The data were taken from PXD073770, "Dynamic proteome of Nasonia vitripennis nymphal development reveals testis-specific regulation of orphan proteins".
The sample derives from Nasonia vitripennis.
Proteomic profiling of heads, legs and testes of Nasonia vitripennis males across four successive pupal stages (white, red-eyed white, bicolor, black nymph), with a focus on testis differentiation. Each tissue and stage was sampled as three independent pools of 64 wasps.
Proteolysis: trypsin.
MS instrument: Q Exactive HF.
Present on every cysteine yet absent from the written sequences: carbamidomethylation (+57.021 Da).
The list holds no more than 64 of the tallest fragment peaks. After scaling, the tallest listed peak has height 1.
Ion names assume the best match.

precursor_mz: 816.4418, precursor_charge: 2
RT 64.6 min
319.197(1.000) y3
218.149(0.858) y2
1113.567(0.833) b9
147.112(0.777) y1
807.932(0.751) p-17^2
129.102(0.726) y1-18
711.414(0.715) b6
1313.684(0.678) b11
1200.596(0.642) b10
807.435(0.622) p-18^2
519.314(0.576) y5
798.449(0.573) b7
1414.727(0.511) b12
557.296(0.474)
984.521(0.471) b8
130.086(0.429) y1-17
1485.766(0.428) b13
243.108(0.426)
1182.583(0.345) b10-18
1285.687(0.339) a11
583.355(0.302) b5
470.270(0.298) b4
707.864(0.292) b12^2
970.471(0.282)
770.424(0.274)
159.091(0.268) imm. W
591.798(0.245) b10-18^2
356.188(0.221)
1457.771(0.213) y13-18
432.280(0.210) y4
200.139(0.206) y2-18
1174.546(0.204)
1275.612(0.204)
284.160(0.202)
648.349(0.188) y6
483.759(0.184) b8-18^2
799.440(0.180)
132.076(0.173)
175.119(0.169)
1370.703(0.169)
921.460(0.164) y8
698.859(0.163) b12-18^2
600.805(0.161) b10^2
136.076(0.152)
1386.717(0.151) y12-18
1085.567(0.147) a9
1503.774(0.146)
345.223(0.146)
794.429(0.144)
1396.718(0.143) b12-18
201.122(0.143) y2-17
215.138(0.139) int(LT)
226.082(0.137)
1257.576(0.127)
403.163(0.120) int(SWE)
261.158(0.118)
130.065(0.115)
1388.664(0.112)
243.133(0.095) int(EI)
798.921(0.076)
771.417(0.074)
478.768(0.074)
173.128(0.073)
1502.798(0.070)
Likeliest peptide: RAEILQSWESLTAK 0.99
Formula: C72H118N20O23
Precursor error: +0.7 ppm
Backbone bonds with an ion: 10 of 13
Neutral mass: 1630.869 Da
Residues whose order the peaks leave open: R1-I4